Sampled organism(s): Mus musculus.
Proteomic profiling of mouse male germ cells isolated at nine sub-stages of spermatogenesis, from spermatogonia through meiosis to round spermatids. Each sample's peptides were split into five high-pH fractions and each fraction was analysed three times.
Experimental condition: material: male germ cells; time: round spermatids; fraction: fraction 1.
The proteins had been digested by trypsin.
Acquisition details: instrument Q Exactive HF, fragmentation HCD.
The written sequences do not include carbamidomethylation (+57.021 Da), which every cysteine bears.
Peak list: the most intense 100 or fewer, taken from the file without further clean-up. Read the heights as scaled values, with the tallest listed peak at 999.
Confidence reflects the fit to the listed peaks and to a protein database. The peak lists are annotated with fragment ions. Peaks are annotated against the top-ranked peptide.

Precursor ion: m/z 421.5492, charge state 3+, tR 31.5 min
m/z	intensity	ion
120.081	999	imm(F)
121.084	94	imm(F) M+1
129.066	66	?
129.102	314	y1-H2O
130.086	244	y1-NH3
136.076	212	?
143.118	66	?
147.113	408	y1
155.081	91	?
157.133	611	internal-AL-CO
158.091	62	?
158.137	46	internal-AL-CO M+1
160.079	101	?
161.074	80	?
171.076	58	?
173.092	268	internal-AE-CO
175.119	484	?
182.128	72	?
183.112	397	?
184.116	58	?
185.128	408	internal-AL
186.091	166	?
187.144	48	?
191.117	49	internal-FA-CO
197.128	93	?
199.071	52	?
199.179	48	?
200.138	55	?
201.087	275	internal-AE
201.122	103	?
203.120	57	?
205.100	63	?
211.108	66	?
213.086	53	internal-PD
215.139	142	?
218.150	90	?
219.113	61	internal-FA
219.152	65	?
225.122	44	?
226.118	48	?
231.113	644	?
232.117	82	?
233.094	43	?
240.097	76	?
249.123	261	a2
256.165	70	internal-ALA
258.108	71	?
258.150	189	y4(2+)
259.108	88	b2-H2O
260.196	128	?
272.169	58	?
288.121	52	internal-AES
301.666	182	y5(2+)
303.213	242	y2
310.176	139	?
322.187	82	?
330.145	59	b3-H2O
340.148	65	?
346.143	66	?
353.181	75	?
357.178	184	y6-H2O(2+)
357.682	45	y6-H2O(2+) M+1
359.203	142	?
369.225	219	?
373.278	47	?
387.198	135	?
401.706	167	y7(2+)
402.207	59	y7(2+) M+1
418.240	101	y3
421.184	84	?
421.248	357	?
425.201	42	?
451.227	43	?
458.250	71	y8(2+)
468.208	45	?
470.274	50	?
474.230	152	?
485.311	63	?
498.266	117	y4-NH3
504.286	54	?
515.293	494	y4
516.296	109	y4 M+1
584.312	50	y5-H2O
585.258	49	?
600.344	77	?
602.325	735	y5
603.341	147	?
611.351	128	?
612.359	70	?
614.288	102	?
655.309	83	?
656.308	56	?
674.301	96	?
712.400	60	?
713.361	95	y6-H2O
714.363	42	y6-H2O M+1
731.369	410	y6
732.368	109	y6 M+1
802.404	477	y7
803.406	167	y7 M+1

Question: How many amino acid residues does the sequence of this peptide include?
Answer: Residues: 11.

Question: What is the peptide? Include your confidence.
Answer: EFALAESPDRK
Reliability: confident

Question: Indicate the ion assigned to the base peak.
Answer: Peak at m/z 120.081, assigned imm(F): the immonium ion of phenylalanine.

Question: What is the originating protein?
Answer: Dynein axonemal heavy chain 12 (Dnah12, Q3V0Q1), residues 1600 to 1610.

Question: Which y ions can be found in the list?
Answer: y1, y2, y3, y4, y5, y6, y7 and y8.